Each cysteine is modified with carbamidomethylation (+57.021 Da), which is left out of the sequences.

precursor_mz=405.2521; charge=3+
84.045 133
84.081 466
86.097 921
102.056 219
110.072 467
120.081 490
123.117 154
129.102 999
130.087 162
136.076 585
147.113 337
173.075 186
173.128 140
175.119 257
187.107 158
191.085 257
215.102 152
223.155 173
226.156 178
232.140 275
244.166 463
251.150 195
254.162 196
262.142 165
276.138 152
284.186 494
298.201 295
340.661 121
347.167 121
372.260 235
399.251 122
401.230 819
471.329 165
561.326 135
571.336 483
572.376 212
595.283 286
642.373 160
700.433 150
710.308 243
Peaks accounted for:
- 147.113: y1
- 244.166: y2
- 372.260: y3
- 471.329: y4
- 572.376: y5
- 700.433: y7
- 254.162: b2
- 401.230: b3
- 571.336: b5
- 642.373: b6
- 129.102: y1-H2O
- 130.087: y1-NH3
- 226.156: y2-H2O
- 399.251: p-H2O³⁺
- 84.081: immonium K-NH3
- 86.097: immonium L/I
- 120.081: immonium F
Matches:
1. RPFLGATVKPK	99%
Error: +0.2 ppm
Taxon: Ectocarpus siliculosus
Neutral mass: 1212.734 Da
Order not fixed by the main ion series: R1-P2

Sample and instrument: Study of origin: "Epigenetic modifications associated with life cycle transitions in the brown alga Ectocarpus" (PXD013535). Taxon: Ectocarpus siliculosus. Experimental condition: strain: Ec32; material: histones from isolated nuclei; extract: acid-extracted histones, SDS-PAGE gel band, protease digest. Proteolysis was carried out with trypsin. The peptide ions were fragmented by HCD; the mass spectrometer was Q Exactive HF-X.